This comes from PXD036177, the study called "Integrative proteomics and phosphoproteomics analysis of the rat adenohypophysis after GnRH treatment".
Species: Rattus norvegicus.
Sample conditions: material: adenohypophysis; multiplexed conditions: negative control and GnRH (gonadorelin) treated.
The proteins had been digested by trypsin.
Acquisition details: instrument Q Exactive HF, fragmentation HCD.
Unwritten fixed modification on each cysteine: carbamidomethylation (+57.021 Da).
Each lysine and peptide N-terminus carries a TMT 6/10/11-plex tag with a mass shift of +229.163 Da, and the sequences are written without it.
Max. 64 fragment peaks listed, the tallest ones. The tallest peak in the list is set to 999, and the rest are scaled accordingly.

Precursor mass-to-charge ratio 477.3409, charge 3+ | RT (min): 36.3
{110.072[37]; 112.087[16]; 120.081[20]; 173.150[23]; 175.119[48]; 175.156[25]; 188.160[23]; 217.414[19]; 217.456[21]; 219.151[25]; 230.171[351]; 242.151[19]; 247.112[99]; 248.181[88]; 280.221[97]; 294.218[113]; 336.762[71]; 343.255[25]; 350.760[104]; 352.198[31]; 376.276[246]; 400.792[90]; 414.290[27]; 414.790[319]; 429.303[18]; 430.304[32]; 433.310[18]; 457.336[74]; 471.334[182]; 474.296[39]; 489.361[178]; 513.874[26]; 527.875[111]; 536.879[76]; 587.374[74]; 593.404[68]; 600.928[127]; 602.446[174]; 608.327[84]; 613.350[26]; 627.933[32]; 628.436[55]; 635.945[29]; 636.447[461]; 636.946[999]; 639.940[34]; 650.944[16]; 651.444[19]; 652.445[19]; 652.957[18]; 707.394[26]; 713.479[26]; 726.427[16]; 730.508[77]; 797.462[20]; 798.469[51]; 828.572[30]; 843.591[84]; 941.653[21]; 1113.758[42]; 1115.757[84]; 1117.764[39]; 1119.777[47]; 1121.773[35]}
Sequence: ALKGLLK (uncertain); alternatively KLAVAIK (outside chance); alternatively LGAKIIK (outside chance)
Another sequence also explains some of the peaks.
What each peak is for the leading candidate: 376.276 (y1) | 489.361 (y2) | 602.446 (y3) | 414.290 (b2) | 828.572 (b4) | 414.790 (b4++) | 941.653 (b5) | 471.334 (b5++) | 527.875 (b6++) | 230.171 (cleaved tag)